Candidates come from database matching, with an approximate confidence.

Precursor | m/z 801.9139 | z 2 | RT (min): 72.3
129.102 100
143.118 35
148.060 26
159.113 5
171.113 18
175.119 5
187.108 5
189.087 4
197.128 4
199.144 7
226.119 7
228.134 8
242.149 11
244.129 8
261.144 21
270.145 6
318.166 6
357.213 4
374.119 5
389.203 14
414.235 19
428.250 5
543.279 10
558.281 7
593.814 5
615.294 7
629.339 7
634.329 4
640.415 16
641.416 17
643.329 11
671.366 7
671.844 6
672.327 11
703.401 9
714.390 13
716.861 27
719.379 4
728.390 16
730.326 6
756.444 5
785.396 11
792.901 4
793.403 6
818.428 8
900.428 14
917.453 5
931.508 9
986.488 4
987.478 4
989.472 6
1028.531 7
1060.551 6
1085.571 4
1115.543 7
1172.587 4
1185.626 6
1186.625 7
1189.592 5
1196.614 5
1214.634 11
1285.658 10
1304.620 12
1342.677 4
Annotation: 143.118 is a2+; 148.060 is y1+; 159.113 is int. SV-CO; 171.113 is b2+; 187.108 is int. SV; 228.134 is int. VAG; 242.149 is int. AGL; 244.129 is int. KD; 261.144 is y2+; 318.166 is y3+; 357.213 is int. IKD; 374.119 is int. DEE; 389.203 is y4+; 414.235 is b4+; 543.279 is b5+; 558.281 is b10++; 634.329 is b12-H2O++; 643.329 is b12++; 671.844 is b13++; 672.327 is b6+; 703.401 is y7+; 716.861 is y13++; 719.379 is b14-H2O++; 728.390 is b14++; 785.396 is b7+; 792.901 is p-H2O++; 793.403 is p-NH3++; 818.428 is y8+; 900.428 is b8+; 931.508 is y9+; 1028.531 is b9+; 1060.551 is y10+; 1115.543 is b10+; 1186.625 is a11+; 1189.592 is y11+; 1196.614 is b11-H2O+; 1214.634 is b11+; 1285.658 is b12+; 1304.620 is y12+; 1342.677 is b13+
Proposed peptide: GIKDEELDKSVAGLE
ID confidence: very high
Molecular formula: C68H115N17O27 | Calculated monoisotopic mass: 1601.8148 Da | Precursor error: -1.0 ppm | Matched intensity: 62% | Cleavages seen: 13 of 14 | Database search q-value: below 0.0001 | Source protein: Uncharacterized protein (NEMVEDRAFT_v1g248130, A7SYQ0) | Precursor neutral mass: 1601.813 Da | Stretches of unproven order: G1-I2

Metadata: Source species: Nematostella vectensis. Enzymatic digestion was performed using trypsin. Fragment spectra were generated by HCD and measured on Q Exactive.